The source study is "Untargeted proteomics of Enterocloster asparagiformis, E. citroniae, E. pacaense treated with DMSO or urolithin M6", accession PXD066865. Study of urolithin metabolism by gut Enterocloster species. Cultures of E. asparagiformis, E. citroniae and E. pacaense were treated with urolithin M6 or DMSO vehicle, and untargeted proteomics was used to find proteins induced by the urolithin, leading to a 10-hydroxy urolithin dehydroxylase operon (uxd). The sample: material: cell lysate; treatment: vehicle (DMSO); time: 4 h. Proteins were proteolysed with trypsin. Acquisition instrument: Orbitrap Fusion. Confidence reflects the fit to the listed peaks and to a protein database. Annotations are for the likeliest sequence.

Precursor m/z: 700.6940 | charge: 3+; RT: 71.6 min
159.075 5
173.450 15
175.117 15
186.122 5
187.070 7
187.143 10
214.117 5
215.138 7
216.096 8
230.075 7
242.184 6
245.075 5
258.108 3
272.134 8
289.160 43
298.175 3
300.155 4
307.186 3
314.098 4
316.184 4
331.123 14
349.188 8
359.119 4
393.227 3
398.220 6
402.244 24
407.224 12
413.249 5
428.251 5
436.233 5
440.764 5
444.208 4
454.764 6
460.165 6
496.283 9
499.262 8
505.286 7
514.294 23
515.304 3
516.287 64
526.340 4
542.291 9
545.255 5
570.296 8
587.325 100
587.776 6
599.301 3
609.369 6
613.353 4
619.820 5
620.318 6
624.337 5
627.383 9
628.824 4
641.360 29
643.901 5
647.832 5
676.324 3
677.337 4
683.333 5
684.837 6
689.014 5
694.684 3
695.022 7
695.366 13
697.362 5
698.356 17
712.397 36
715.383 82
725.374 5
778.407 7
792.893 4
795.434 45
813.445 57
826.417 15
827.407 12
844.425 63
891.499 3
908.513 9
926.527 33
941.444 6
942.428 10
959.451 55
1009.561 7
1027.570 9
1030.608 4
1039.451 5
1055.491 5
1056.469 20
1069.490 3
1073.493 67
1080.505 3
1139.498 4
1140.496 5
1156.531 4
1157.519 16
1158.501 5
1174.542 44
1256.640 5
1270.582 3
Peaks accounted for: 175.117 y1; 289.160 y2; 402.244 y3; 516.287 y4; 587.325 y5; 715.383 y6; 844.425 y7; 959.451 y8; 1073.493 y9; 1174.542 y10; 587.776 y10^2+; 187.070 b2; 300.155 b3; 428.251 b4; 542.291 b5; 641.360 b6; 712.397 b7; 813.445 b8; 407.224 b8^2+; 926.527 b9; 1027.570 b10; 514.294 b10^2+; 1256.640 b12; 628.824 b12^2+; 792.893 b15^2+; 272.134 y2-NH3; 499.262 y4-NH3; 570.296 y5-NH3; 698.356 y6-NH3; 826.417 y7-H2O; 941.444 y8-H2O; 942.428 y8-NH3; 1055.491 y9-H2O; 1056.469 y9-NH3; 1156.531 y10-H2O; 1157.519 y10-NH3; 624.337 b6-NH3; 695.366 b7-NH3; 795.434 b8-H2O; 398.220 b8-H2O^2+; 908.513 b9-H2O; 454.764 b9-H2O^2+; 1009.561 b10-H2O; 505.286 b10-H2O^2+; 619.820 b12-H2O^2+; 620.318 b12-NH3^2+; 684.837 b13-NH3^2+; 159.075 a2; 694.684 parent-H2O^3+; 695.022 parent-NH3^3+; 186.122 int NV-CO; 187.143 int TL-CO; 214.117 int NV; 215.138 int TL; 216.096 int TN; 230.075 int ND; 242.184 int IK; 245.075 int DE; 258.108 int EQ; 298.175 int TLT-H2O; 316.184 int TLT; 331.123 int TND; 359.119 int NDE; 413.249 int KNVA; 444.208 int LTND; 460.165 int TNDE
Top candidate: GEIKNVATLTNDEQANINR, probability 99%
Calculated monoisotopic mass: 2099.0607 Da | Observed mass: 2099.060 Da | Residues whose order the peaks leave open: G1-E2